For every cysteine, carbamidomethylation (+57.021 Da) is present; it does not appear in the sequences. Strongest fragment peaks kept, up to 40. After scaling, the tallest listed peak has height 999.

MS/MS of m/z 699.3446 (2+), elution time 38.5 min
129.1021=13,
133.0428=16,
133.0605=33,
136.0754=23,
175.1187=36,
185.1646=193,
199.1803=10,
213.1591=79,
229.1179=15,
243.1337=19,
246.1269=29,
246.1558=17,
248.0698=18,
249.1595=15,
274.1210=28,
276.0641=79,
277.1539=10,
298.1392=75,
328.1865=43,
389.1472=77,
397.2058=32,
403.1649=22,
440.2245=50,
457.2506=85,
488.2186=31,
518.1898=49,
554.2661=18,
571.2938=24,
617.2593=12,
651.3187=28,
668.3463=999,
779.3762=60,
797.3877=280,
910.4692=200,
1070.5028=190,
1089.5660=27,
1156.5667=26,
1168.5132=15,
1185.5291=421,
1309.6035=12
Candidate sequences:
#1 VIDCLEPNPNAR (99%)
Modifications: only the fixed ones
Chemical formula: C58H96N18O20S
Mass error: -1.6 ppm
Bond coverage: 9 of 11
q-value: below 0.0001
Protein's organism: Schistosoma mansoni
Stretches of unproven order: V1-I2, P9-N10
Fragment matches:
- y(6), 668.3463
- y(10), 1185.5291
- y(7), 797.3877
- y(8), 910.4692
- a(2), 185.1646
- y(9), 1070.5028
- y(4), 457.2506
- b(2), 213.1591
- DC internal, 276.0641
- IDC internal, 389.1472
- y(7)-H2O, 779.3762
- y(4)-NH3, 440.2245
- DCLE internal, 518.1898
- b(3), 328.1865
- y(1), 175.1187
- b(4), 488.2186
- CL-CO internal, 246.1269
- y(6)-NH3, 651.3187
- CL internal, 274.1210
- y(5), 571.2938
- CLE internal, 403.1649
- LE internal, 243.1337
- y(5)-NH3, 554.2661
- DC-CO internal, 248.0698
- y(2), 246.1558
- immonium C(cam), 133.0428
- ID internal, 229.1179
- y(10)-NH3, 1168.5132

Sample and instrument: In terms of species, the sample is from Schistosoma mansoni. Digestion: trypsin. Recorded on Q Exactive HF.